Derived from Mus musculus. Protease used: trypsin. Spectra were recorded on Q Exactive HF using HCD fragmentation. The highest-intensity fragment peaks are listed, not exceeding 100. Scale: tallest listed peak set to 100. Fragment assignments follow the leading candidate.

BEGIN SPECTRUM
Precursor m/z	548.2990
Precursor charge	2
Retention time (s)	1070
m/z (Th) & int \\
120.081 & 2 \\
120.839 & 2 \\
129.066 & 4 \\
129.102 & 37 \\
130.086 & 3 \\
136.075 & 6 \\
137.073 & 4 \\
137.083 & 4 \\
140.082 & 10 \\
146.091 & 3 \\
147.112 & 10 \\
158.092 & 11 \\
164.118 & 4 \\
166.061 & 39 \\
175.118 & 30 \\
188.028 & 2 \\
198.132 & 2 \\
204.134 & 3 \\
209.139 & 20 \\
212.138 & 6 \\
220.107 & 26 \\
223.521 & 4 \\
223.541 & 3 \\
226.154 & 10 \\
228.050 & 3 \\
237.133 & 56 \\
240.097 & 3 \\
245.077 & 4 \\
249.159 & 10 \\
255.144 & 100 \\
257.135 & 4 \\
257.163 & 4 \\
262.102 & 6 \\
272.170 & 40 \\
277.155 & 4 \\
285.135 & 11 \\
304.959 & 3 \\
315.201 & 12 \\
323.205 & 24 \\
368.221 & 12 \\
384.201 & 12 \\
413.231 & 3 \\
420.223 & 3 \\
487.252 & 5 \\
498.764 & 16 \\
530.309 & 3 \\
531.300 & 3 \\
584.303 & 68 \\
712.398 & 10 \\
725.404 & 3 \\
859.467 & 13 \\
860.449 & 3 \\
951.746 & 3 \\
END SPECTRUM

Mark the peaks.
| m/z | ion |
|---|---|
| 262.10 | y2+ +NE |
| 487.25 | y4+ +PK |
| 584.30 | y5+ +P |
| 712.40 | y6+ +K |
| 859.47 | y7+ +F |
| 498.76 | y8++ +H |
| 237.13 | b2+ +VH |
| 384.20 | b3+ +F |
| 245.08 | y2-NH3+ |
| 209.14 | a2+ |
| 323.21 | internal-KPP |
| 413.23 | internal-HFK |
| 120.08 | immonium F |

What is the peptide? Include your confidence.
VHFKPPKNE - 99%

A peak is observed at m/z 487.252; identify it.
m/z 487.252 represents y4+, namely the last 4 residues (PKNE), charge 1+.

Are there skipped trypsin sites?
Cleavage did not occur after K7; the total is 1.

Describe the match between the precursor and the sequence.
The error is -3.5 ppm relative to the theoretical m/z of 548.3009.

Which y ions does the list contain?
y2, y4, y5, y6, y7 and y8.